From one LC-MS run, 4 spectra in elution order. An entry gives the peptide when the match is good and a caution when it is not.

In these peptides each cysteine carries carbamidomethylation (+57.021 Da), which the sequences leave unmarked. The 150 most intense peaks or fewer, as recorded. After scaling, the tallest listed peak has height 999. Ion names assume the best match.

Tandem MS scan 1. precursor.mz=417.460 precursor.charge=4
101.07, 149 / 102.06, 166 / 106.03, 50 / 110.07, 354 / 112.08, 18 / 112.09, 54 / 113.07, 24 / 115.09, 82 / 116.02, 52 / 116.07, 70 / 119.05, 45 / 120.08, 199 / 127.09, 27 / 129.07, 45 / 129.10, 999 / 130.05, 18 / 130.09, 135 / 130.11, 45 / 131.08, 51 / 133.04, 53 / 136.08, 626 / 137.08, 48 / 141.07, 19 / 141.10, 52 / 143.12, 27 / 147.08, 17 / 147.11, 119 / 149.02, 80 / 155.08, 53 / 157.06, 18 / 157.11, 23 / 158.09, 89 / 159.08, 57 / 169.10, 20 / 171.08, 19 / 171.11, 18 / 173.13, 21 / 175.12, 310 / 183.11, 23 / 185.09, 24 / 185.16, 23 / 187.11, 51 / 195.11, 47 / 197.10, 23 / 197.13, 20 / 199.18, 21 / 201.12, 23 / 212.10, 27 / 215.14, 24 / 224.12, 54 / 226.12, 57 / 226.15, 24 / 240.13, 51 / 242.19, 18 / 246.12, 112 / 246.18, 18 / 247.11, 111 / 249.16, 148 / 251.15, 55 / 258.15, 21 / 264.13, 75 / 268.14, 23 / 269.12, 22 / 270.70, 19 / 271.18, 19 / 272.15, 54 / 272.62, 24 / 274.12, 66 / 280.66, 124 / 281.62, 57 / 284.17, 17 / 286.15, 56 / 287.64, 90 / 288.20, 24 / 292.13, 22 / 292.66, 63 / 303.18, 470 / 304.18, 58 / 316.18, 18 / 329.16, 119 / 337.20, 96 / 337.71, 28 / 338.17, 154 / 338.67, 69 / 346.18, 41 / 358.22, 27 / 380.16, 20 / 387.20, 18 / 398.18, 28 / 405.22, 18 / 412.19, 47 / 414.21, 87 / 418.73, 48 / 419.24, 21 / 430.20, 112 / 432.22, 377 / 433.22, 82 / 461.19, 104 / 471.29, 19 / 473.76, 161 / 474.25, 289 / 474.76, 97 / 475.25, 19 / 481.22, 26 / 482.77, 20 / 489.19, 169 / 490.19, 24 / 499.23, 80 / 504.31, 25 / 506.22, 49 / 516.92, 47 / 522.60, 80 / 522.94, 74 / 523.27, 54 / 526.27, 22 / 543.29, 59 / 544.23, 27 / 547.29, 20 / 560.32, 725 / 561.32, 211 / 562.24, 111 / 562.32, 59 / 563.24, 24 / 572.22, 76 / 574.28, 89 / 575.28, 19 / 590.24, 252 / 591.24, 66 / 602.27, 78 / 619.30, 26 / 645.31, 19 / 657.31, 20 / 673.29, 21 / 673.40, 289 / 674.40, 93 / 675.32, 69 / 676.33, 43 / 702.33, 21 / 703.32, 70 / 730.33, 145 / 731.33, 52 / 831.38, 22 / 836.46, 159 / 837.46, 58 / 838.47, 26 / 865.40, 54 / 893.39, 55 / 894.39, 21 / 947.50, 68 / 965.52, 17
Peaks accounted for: y4 at 560.32, immonium Y at 136.08, y2 at 303.18, y3 at 432.22, y1 at 175.12, y5 at 673.40, y7-NH3++ at 474.25, b5 at 590.24, y4 13C at 561.32, internal-GRDC at 489.19, immonium E at 102.06, y7-H2O++ at 473.76, y6 at 836.46, immonium Q at 101.07, y4++ at 280.66, internal-GRD at 329.16, b4 at 430.20, a5 at 562.24, y7-NH3++ 13C at 474.76, y5++ at 337.20, y5 13C at 674.40, b3++ at 158.09, y3-H2O at 414.21, y3 13C at 433.22, y12+++ at 522.60, b5-H2O at 572.22, internal-QY-CO at 264.13, y12+++ 13C at 522.94, b6 at 703.32, a6 at 675.32, y7-NH3 at 947.50, b5 13C at 591.24, y4-NH3 at 543.29, y4 13C2 at 562.32, y6 13C at 837.46, y2 13C at 304.18, b2 at 159.08, y2-NH3 at 286.15, immonium R-NH3 at 112.09, y4-NH3++ at 272.15, y12+++ 13C2 at 523.27, immonium C(cam) at 133.04, internal-KE-H2O at 240.13, a2 at 131.08, immonium Y 13C at 137.08, b4-H2O at 412.19, a6 13C at 676.33, y5++ 13C at 337.71, internal-GRDC 13C at 490.19, y1-H2O at 157.11, internal-QY at 292.13, b7 at 831.38, internal-KE at 258.15, y7++ at 482.77, y7-NH3++ 13C2 at 475.25, b2-H2O at 141.07, internal-IQY at 405.22, internal-IK at 242.19
Match: TGRDCIQYIKEQR, probability 90%
Molecular formula: C69H115N23O23S

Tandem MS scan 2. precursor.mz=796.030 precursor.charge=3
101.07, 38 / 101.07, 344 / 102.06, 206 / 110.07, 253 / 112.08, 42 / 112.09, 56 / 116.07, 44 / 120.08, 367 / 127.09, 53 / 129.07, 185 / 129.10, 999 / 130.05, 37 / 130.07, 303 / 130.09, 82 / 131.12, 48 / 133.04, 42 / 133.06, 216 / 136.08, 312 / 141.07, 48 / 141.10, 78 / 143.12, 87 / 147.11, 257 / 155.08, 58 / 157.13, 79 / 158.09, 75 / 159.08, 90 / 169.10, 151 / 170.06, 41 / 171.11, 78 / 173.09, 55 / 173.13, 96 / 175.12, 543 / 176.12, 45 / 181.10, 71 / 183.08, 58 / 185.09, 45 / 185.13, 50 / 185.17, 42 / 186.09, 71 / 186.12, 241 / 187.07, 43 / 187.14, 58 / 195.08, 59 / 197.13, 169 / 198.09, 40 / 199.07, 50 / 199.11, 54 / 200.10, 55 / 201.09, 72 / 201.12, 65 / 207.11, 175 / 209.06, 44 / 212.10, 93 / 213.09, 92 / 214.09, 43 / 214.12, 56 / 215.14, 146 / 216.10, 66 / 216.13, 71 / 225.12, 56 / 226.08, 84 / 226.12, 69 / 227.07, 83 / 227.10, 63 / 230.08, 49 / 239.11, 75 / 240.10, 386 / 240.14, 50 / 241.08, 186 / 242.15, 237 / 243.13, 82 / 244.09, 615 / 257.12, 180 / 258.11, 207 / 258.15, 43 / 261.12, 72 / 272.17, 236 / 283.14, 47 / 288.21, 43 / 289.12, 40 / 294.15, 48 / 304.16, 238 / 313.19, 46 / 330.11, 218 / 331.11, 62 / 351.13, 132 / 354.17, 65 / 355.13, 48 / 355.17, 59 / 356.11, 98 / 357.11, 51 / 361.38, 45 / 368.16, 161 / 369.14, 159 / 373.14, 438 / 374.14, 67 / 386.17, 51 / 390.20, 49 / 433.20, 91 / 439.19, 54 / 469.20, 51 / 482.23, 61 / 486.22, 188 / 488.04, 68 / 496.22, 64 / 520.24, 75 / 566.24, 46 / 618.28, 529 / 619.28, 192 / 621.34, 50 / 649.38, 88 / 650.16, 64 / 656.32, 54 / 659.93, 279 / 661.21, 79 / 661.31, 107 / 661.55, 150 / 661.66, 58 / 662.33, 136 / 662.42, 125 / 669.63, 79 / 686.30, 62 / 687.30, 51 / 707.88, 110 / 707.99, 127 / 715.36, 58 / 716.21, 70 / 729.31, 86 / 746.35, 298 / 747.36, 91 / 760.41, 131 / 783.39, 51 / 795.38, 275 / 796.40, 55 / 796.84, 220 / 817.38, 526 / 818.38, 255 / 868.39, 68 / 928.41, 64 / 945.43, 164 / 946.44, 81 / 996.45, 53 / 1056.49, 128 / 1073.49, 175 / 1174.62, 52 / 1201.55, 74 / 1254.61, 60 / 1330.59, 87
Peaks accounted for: b2 at 244.09, y1 at 175.12, y5 at 618.28, y7 at 817.38, b3 at 373.14, immonium Q at 101.07, y6 at 746.35, y7 13C at 818.38, y2 at 304.16, immonium E at 102.06, y5 13C at 619.28, b4 at 486.22, internal-AQG at 257.12, y9 at 1073.49, y8 at 945.43, internal-EQQ-H2O at 368.16, b9 at 1056.49, b3-NH3 at 356.11, y6 13C at 747.36, y3 at 433.20, y11 at 1330.59, y6-NH3 at 729.31, b2-H2O at 226.08, b2-NH3 at 227.07, y8 13C at 946.44, y1-NH3 at 158.09, y10 at 1201.55, b3 13C at 374.14, a2 at 216.10, y8-NH3 at 928.41, b6 at 686.30, immonium R-NH3 at 112.09, b3-NH3 13C at 357.11, internal-EQQ at 386.17, b4-NH3 at 469.20, b3-H2O at 355.13, internal-ALQ at 313.19, y1 13C at 176.12
Match: DQELEALQQ[+0.9840]EQQQAQGQEER, probability 80%; DQELEALQ[+0.9840]QEQQQAQGQEER, probability 15%
The peaks do not settle the modification site.

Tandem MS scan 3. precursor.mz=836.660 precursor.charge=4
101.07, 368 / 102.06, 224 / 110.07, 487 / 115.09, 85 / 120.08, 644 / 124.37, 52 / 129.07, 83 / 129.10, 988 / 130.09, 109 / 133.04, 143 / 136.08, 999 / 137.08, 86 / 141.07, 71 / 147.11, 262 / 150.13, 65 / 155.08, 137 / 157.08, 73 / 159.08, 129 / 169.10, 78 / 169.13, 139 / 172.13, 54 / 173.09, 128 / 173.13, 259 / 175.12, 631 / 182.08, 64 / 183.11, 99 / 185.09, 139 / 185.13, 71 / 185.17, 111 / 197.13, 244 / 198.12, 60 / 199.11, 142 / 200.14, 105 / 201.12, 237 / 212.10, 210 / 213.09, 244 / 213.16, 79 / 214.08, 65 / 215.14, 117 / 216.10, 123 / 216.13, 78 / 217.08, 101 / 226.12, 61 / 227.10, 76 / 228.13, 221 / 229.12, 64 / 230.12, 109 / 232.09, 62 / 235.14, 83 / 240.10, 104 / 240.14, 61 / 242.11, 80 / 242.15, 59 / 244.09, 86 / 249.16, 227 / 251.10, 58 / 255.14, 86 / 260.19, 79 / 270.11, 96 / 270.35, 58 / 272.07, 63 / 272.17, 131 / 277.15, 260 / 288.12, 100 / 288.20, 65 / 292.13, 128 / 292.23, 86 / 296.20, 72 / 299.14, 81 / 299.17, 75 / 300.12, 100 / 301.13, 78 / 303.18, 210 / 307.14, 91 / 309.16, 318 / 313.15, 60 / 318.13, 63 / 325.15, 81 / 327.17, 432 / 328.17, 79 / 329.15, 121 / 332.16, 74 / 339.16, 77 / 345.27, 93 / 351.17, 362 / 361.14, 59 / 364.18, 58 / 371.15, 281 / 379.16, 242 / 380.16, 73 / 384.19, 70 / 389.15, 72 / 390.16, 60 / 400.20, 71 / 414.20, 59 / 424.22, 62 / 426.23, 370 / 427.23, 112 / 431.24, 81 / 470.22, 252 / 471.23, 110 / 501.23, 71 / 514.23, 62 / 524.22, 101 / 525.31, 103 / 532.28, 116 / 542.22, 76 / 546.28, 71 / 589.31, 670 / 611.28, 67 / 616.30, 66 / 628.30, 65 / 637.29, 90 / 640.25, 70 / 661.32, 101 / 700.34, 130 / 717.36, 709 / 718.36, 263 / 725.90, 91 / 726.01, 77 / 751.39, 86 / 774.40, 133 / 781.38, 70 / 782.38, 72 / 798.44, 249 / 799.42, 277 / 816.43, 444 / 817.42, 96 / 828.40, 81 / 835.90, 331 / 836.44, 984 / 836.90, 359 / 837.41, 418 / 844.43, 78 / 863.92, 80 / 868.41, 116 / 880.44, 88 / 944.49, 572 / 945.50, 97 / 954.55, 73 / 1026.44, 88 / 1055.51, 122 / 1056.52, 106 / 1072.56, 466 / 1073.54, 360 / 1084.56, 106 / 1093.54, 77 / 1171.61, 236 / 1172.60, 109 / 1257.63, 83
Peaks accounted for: y6 at 717.36, y5 at 589.31, y1 at 175.12, y8 at 944.49, y9 at 1072.56, y7 at 816.43, internal-PTQ at 327.17, internal-VPTQ at 426.23, immonium Q at 101.07, internal-PTQ-H2O at 309.16, b4-H2O at 371.15, y6 13C at 718.36, b5-H2O at 470.22, y10 at 1171.61, immonium E at 102.06, y2 at 303.18, y6-NH3 at 700.34, b2 at 159.08, y4 at 532.28, b5-H2O 13C at 471.23, internal-PTQVV at 525.31, b3 at 288.12, internal-SET-H2O at 300.12, y8 13C at 945.50, b3-H2O at 270.11, y3 at 431.24, internal-SPG at 242.11, b2-H2O at 141.07, y7-NH3++ at 400.20, internal-PGSTAS at 501.23, internal-SET at 318.13, internal-ASPG at 313.15, internal-PGSTA at 414.20
Match: ASETVSEASPGSTASQTGVPTQVVQQVQGTQQR, probability 90%
Molecular formula: C136H227N43O55

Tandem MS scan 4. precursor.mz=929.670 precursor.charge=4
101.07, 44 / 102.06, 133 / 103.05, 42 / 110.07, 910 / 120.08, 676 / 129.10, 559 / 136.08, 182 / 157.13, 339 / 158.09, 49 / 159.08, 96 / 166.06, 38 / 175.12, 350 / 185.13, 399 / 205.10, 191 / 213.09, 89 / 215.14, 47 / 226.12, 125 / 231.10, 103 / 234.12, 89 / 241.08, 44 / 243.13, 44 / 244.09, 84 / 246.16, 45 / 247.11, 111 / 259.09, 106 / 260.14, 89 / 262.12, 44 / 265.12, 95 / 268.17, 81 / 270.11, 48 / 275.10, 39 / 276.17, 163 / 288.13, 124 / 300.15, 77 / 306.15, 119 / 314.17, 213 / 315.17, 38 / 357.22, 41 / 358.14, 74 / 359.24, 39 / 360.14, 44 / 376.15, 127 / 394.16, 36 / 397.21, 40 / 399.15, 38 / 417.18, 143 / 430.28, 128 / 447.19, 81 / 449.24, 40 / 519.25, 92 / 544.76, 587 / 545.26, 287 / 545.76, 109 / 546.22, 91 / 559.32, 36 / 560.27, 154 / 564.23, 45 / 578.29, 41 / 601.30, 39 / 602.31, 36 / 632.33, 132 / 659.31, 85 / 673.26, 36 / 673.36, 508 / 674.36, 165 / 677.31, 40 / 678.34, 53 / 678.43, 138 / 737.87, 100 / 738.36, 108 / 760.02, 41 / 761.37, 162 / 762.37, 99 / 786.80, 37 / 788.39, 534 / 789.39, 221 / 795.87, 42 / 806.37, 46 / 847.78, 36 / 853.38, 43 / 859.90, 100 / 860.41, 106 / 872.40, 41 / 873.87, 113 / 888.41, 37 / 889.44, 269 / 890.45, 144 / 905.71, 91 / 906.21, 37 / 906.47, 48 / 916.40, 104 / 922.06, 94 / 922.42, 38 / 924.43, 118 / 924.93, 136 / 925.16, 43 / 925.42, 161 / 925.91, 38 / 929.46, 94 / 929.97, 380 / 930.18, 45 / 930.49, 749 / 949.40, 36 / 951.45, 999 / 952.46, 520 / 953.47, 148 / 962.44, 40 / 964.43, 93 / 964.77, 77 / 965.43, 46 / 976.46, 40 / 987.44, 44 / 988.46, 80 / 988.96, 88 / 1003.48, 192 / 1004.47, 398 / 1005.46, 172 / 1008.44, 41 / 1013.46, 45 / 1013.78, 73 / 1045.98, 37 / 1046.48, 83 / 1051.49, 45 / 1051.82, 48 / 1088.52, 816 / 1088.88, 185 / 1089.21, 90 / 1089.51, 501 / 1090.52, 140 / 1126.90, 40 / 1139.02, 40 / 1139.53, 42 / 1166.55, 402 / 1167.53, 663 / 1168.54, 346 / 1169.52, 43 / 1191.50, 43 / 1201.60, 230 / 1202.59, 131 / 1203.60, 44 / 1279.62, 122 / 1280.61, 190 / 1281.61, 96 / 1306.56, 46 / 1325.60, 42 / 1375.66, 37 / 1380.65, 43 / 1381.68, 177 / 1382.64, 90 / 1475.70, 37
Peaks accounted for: y8 at 951.45, immonium H at 110.07, y9 at 1088.52, immonium F at 120.08, y9++ at 544.76, y7 at 788.39, y8 13C at 952.46, y6 at 673.36, internal-AI at 185.13, y1 at 175.12, internal-AI-CO at 157.13, y9++ 13C at 545.26, y10 at 1201.60, y7 13C at 789.39, internal-EAI at 314.17, b2 at 205.10, immonium Y at 136.08, y6 13C at 674.36, prec-H2O++++ 13C at 925.42, y8 13C2 at 953.47, b4-H2O at 417.18, y16++ 13C at 924.93, immonium E at 102.06, y4 at 430.28, b3-H2O at 288.13, b3 at 306.15, y16++ at 924.43, y9++ 13C2 at 545.76, internal-EE at 259.09, y15++ 13C at 860.41, internal-TE at 231.10, y15++ at 859.90, y13++ at 737.87, internal-GT at 159.08, y24+++ at 922.06, b5-H2O at 546.22, internal-TE-H2O at 213.09, y17++ 13C at 988.96, y17+++ at 659.31, internal-EN at 244.09, y17++ at 988.46, y1-NH3 at 158.09, y27+++ 13C at 1051.82, internal-EL-CO at 215.14, b7-H2O at 806.37, b5 at 564.23, y2 at 246.16, y27+++ at 1051.49, internal-EL at 243.13, internal-EE-H2O at 241.08, internal-TEE at 360.14, prec-H2O++++ at 925.16, b6 at 677.31, y10++ at 601.30, y3 at 359.24, b24+++ at 922.42, b16-H2O++ at 925.91, y5 at 559.32
Match: FGTEELFKDEN[+0.9840]EGENKEEDSSVIHYDNEAIAR, probability 45%; FGTEELFKDENEGEN[+0.9840]KEEDSSVIHYDNEAIAR, probability 40%; FGTEELFKDENEGENKEEDSSVIHYDNEAIAR as its M+1 isotope, probability 10%

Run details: The sample was obtained from Homo sapiens. The sample: material: peripheral blood mononuclear cells; treatment: inflammatory stimulation plus dexamethasone; extract: nuclear proteins; method: Q Exactive LC-MS/MS. Proteins were proteolysed with trypsin. The method of fragmentation was HCD.